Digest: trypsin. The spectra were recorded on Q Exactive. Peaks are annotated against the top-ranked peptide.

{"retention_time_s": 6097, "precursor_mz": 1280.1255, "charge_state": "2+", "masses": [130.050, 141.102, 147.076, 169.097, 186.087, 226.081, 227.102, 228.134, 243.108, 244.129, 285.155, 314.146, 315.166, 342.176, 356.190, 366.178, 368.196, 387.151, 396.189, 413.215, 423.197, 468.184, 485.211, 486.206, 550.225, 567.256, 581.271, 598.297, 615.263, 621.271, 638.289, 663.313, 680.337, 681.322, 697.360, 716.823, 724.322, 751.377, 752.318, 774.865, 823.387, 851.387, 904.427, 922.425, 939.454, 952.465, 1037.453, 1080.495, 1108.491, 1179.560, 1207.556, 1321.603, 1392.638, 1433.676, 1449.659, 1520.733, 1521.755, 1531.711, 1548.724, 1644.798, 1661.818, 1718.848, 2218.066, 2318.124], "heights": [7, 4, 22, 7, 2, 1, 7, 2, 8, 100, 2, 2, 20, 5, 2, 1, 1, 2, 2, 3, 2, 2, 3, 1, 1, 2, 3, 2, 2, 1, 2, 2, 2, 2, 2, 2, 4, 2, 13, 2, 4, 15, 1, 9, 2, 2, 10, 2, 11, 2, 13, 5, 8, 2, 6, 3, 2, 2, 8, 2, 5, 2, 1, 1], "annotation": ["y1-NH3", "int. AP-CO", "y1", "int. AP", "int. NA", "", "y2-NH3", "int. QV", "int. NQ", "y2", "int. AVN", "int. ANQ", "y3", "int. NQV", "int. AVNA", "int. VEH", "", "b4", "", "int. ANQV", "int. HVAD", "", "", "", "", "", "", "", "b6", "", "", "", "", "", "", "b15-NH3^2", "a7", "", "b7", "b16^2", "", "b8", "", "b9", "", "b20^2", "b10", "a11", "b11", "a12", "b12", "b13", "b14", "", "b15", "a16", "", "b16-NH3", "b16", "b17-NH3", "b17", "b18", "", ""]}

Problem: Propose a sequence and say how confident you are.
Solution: DGVDVEHVADAVNAGVLGNANQVAPQ
Posterior probability: 99%

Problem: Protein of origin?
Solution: Uncharacterized protein (AFUA_4G09310, Q4WPH8, Aspergillus fumigatus), residues 197 to 222.